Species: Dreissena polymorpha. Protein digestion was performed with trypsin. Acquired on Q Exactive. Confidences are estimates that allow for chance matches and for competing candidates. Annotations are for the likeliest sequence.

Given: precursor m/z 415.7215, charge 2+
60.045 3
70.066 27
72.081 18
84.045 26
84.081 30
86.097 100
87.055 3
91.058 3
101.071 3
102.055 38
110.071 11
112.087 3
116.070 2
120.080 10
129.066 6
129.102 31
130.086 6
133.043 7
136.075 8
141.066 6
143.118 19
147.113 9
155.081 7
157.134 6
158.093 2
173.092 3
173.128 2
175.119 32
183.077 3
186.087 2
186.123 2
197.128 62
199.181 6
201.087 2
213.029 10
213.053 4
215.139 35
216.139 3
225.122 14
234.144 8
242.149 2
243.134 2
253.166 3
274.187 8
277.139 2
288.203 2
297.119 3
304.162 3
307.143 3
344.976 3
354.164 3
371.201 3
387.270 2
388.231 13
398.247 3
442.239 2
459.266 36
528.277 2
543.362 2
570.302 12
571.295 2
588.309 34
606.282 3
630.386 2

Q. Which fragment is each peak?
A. 72.081 = imm V; 84.045 = imm E-H2O; 86.097 = imm L/I; 87.055 = imm N; 102.055 = a(1)+; 112.087 = imm R-NH3; 158.093 = y(1)-NH3+; 173.092 = int EA-CO; 175.119 = y(1)+; 183.077 = int EA-H2O; 186.087 = int AN; 201.087 = int EA; 215.139 = a(2)+; 225.122 = b(2)-H2O+; 243.134 = b(2)+; 274.187 = y(2)+; 354.164 = b(3)-H2O+; 371.201 = y(3)-NH3+; 388.231 = y(3)+; 442.239 = y(4)-NH3+; 459.266 = y(4)+; 570.302 = y(5)-H2O+; 588.309 = y(5)+

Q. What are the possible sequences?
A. ELEANVR
Confidence: very high, 98%

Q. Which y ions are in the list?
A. y1, y2, y3, y4 and y5.

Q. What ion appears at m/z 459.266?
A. m/z: 459.266 | Ion: y(4)+ | Description: the last 4 residues (ANVR), charge 1+

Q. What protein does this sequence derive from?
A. Band 7 domain-containing protein (DPMN_150656, A0A9D4FI36), residues 279 to 285.